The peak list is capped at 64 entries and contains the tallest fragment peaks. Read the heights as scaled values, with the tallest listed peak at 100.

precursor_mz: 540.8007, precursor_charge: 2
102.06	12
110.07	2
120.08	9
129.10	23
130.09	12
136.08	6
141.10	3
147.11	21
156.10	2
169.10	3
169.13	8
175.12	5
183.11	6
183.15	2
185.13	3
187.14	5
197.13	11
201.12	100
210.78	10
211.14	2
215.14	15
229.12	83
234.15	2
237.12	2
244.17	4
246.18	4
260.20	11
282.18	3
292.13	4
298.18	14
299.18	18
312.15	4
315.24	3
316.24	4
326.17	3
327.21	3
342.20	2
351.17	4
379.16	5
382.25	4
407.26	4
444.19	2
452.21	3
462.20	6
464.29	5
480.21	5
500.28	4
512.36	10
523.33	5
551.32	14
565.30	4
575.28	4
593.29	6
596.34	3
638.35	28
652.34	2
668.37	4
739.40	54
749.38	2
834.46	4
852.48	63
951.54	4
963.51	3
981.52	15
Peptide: VEITSSGFIK - firm
Modified residues: none | Calculated mass: 1079.5863 Da | Bond coverage: 9 of 9 | From protein: Putative aminopeptidase YhfE (yhfE, O07603) | Position in protein: 171-180 | Species: Bacillus subtilis | Order not shown by the fragments: none
Fragment ions: [(102.06, "immonium E"), (120.08, "immonium F"), (129.10, "y1-H2O"), (130.09, "y1-NH3"), (147.11, "y1"), (187.14, "int(IT-CO)"), (197.13, "int(IT-H2O)"), (201.12, "a2"), (215.14, "int(IT)"), (229.12, "b2"), (260.20, "y2"), (292.13, "int(SGF)"), (342.20, "b3"), (379.16, "int(SSGF)"), (407.26, "y3"), (464.29, "y4"), (551.32, "y5"), (638.35, "y6"), (739.40, "y7"), (852.48, "y8"), (963.51, "y9-H2O"), (981.52, "y9")]

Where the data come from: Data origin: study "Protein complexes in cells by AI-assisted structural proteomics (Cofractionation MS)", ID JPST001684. Sample organism: Bacillus subtilis subsp. subtilis str. 168. Sample conditions: strain: 168. Digestion of the proteins employed trypsin. The spectra were recorded on Q Exactive.